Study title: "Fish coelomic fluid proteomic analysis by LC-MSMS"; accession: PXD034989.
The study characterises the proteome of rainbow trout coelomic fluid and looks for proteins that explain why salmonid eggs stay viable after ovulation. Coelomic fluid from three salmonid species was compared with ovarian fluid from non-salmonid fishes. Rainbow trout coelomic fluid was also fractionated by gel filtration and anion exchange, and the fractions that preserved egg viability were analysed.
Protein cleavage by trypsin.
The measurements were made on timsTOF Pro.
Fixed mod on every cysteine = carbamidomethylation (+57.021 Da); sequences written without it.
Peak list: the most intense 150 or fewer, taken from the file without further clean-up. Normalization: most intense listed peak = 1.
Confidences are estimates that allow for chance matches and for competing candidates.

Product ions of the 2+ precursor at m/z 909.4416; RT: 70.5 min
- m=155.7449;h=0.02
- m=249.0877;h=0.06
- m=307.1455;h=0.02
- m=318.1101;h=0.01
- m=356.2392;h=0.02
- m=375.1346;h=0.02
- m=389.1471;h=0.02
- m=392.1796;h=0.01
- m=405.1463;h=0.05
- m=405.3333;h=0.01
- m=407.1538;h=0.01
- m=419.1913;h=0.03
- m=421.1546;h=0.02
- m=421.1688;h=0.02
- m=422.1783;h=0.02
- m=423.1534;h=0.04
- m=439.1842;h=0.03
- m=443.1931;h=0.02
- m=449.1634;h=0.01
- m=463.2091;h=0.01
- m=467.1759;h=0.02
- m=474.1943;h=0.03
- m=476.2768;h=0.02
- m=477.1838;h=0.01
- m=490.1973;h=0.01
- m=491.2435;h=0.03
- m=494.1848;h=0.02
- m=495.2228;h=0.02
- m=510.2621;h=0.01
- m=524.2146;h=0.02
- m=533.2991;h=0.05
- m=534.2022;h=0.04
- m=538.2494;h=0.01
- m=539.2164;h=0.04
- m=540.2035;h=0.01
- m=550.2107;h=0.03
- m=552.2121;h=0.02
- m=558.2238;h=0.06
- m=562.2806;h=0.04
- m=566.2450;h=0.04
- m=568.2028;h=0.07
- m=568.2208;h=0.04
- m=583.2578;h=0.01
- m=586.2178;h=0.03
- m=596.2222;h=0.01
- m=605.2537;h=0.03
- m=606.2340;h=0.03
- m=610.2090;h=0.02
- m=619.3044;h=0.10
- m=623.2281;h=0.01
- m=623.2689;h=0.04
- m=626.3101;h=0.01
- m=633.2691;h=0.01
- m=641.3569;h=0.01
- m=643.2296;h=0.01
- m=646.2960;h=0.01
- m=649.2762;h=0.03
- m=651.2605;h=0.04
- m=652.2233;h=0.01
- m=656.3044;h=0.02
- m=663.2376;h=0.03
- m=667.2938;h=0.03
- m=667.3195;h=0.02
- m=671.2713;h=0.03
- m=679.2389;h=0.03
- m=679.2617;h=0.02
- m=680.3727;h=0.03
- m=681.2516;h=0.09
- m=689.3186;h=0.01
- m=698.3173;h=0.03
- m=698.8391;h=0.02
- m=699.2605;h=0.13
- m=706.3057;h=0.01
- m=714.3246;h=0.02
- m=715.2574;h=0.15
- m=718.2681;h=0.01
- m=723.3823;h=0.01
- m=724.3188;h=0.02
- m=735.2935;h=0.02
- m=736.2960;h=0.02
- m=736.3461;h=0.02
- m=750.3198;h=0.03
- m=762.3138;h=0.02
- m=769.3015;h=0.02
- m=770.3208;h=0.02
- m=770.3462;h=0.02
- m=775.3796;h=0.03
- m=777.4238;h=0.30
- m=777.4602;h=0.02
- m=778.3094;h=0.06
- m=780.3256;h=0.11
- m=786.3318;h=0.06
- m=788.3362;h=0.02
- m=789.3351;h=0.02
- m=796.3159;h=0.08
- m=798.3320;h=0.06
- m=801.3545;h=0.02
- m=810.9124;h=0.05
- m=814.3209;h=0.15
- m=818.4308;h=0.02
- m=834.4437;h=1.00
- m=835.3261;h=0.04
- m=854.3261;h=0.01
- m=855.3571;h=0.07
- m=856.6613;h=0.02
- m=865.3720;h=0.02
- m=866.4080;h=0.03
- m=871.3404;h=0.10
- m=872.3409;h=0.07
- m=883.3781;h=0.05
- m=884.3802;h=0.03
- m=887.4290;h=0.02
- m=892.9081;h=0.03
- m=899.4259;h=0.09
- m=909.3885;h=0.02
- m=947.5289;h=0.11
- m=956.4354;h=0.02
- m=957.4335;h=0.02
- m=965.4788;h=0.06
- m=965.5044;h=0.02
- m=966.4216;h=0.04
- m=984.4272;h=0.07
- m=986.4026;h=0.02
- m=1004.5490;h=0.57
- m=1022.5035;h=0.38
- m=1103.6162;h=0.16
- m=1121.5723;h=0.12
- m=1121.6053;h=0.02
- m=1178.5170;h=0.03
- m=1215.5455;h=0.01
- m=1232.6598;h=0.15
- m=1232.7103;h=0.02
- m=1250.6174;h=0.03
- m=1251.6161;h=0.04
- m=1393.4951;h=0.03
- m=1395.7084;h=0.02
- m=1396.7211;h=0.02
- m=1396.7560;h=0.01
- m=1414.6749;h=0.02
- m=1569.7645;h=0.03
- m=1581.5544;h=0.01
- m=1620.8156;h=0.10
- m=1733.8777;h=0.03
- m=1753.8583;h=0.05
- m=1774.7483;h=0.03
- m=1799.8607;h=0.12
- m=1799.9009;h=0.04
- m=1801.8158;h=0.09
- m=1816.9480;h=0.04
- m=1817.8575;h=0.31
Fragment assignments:
m/z 249.0877: b2
m/z 318.1101: b3-H2O
m/z 392.1796: int YEV
m/z 405.1463: b4-H2O
m/z 423.1534: b4
m/z 467.1759: int SSYE
m/z 476.2768: y4
m/z 533.2991: y5
m/z 558.2238: a5
m/z 568.2028: b5-H2O
m/z 586.2178: b5
m/z 651.2605: b6-CH4SO
m/z 680.3727: y6
m/z 715.2574: b6
m/z 777.4238: y7
m/z 786.3318: a7
m/z 796.3159: b7-H2O
m/z 814.3209: b7
m/z 834.4437: y8
m/z 871.3404: b8
m/z 872.3409: b8 M+1
m/z 947.5289: y9
m/z 956.4354: a9
m/z 957.4335: a9 M+1
m/z 966.4216: b9-H2O
m/z 984.4272: b9
m/z 1004.5490: y10
m/z 1103.6162: y11
m/z 1232.6598: y12
m/z 1395.7084: y13
m/z 1396.7211: y13 M+1
m/z 1569.7645: y15
m/z 1817.8575: precursor
Peptide call: M[+15.9949]TSSYEVGIGPFGSITR
P(correct): 0.99
PTMs: oxidation on M1 | Elemental formula: C79H124N20O27S | Calculated monoisotopic mass: 1816.8666 Da | Share of listed intensity explained: 50% | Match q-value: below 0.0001 | Observed mass: 1816.869 Da | Residues whose order the peaks leave open: M1-T2, S14-R17